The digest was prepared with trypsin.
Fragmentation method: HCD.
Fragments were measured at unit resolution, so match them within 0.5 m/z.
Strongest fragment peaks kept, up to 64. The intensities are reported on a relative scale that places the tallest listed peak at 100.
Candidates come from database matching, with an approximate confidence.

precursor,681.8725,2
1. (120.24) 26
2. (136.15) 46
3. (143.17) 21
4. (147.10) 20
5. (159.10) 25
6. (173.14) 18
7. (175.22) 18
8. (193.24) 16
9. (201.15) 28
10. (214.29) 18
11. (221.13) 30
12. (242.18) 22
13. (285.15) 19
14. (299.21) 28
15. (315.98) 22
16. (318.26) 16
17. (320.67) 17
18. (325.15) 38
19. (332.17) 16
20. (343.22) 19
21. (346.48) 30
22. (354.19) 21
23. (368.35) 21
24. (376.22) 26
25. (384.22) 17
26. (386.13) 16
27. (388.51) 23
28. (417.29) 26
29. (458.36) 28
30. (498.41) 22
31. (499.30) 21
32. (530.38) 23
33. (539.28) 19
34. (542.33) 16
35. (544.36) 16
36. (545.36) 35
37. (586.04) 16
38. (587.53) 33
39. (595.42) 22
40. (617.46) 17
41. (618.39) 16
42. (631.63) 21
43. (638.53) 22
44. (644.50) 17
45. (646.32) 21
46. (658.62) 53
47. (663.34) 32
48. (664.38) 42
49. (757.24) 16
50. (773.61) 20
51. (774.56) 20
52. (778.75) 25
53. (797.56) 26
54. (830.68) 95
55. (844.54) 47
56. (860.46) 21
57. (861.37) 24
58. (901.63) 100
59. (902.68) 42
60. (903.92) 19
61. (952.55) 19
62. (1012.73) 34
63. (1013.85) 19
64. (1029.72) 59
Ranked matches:
1. YGLQAGDLSVLAR | high
Molecular formula: C60H99N17O19 | Calculated mass: 1361.7303 Da | Protein: Phosphosugar isomerase (DR_1852, Q9RTB3) | Location: 304-316 | Organism: Deinococcus radiodurans | Neutral mass: 1361.730 Da
Assigned peaks: 175.22 y1 | 193.24 a2 | 221.13 b2 | 458.36 y4 | 545.36 y5 | 658.62 y6 | 773.61 y7 | 830.68 y8 | 901.63 y9 | 902.68 y9 iso1 | 1029.72 y10